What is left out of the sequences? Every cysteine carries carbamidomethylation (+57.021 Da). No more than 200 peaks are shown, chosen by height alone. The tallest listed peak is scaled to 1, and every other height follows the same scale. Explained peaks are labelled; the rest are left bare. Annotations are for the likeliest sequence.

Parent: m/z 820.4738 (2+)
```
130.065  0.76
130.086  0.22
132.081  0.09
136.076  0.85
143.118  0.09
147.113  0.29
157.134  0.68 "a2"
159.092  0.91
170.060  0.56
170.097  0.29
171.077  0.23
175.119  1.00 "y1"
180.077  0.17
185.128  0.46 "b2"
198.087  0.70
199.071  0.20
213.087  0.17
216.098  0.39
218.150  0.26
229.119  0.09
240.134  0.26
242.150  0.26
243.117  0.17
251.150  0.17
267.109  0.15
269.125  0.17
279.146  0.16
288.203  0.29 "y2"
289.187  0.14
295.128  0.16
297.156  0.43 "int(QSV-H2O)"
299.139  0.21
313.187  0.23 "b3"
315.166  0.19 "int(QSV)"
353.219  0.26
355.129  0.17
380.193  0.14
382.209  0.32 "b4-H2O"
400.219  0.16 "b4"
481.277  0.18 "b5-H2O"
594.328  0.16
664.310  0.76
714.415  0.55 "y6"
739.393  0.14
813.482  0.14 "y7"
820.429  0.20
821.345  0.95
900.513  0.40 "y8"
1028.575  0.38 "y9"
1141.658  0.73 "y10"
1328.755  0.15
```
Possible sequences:
#1 ALQSVLQSVPLSELR (prob. 0.99)
Modified residues: none
Calculated mass: 1638.9305 Da
Bond coverage: 10 of 14
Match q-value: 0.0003
Measured neutral mass: 1638.933 Da
Order not fixed by the main ion series: A1-L2, P10-E13

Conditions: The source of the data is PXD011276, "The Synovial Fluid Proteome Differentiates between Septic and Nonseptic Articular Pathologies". Origin (species): Equus caballus. Sample conditions: material: synovial fluid; health: healthy; collection: post mortem, abattoir; extract: ProteoMiner low-abundance protein enrichment, on-bead tryptic digest. The protease here was trypsin. Measurements were performed with Q Exactive as the instrument.